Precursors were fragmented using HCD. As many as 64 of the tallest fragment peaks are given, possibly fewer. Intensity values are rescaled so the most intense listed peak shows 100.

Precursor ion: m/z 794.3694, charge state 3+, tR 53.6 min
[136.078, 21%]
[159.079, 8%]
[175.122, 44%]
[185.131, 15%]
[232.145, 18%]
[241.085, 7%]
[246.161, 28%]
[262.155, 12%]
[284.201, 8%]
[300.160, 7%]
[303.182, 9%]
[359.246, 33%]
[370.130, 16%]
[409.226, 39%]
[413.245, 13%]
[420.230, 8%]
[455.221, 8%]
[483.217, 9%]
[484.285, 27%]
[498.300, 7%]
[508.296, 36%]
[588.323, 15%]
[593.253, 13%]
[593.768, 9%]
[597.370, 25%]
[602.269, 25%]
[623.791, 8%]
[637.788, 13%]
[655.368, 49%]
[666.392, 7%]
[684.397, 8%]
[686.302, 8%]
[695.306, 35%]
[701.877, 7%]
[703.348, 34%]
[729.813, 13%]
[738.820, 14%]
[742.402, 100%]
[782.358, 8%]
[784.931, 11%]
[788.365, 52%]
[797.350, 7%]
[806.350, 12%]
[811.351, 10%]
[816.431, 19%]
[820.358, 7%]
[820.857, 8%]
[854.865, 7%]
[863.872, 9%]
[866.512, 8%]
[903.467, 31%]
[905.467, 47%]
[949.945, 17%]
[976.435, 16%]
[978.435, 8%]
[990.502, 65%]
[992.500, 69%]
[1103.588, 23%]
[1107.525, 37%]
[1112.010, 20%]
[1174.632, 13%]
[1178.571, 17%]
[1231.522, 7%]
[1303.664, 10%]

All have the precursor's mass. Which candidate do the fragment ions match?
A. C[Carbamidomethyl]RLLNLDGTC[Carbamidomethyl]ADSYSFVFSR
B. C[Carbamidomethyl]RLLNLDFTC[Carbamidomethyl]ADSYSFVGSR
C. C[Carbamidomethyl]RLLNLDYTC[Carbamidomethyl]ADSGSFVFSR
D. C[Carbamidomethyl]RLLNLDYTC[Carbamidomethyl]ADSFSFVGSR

Option A.

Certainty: firm, 99%
Peak annotations: y6 = 742.402; y8 = 992.500; precursor-H2O(3+) = 788.365; y5 = 655.368; y7 = 905.467; y1 = 175.122; y3 = 409.226; y9 = 1107.525; y4 = 508.296; Y immonium = 136.078; y10 = 1178.571; y14(2+) = 806.350; y2 = 262.155; b15(2+) = 863.872; b10-NH3(2+) = 593.768; b14(2+) iso1 = 820.857; b17-NH3(2+) = 978.435; int(GT) = 159.079; y14-H2O(2+) = 797.350; b14(2+) = 820.358